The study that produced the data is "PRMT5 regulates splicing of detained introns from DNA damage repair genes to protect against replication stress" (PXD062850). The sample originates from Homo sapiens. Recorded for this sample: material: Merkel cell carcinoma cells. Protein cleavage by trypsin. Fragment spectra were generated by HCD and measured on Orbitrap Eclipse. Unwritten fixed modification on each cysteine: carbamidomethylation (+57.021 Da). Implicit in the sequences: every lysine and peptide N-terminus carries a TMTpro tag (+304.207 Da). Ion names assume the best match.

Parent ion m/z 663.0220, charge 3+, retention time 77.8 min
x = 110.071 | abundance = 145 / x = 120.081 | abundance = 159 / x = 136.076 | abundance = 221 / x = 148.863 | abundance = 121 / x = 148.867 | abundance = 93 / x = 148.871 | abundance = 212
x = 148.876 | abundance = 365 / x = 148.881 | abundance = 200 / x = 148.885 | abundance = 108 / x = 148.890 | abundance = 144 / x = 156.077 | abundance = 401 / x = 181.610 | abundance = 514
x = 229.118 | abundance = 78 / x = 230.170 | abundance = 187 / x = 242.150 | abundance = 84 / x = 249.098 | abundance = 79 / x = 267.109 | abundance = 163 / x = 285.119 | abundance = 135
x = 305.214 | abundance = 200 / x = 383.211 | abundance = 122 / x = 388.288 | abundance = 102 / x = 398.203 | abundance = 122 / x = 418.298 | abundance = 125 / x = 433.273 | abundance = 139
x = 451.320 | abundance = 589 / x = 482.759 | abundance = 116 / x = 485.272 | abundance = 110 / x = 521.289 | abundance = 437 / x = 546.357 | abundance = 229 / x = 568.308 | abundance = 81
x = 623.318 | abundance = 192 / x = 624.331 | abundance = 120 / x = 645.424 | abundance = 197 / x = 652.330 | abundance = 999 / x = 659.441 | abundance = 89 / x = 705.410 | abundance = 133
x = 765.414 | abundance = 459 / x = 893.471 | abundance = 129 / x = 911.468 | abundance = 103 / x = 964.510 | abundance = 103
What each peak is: 110.071 immonium H, 156.077 y1, 242.150 internal ALG, 267.109 y2-H2O, 285.119 y2, 305.214 cleaved tag, 398.203 y3, 521.289 b2, 568.308 y5, 624.331 a3, 652.330 b3, 765.414 b4, 893.471 b5, 964.510 b6
Candidate sequences: {"TDMIQALGGVEGILEH": 0.99}
Elemental formula: C80[13C]7H144N20[15N]2O28S | Precursor error: +1.3 ppm | Explained intensity: 43% | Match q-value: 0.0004 | Protein's organism: Homo sapiens | Cleavage: one end was not made by the enzyme | Order not shown by the fragments: T1-D2, L7-E11, G12-I13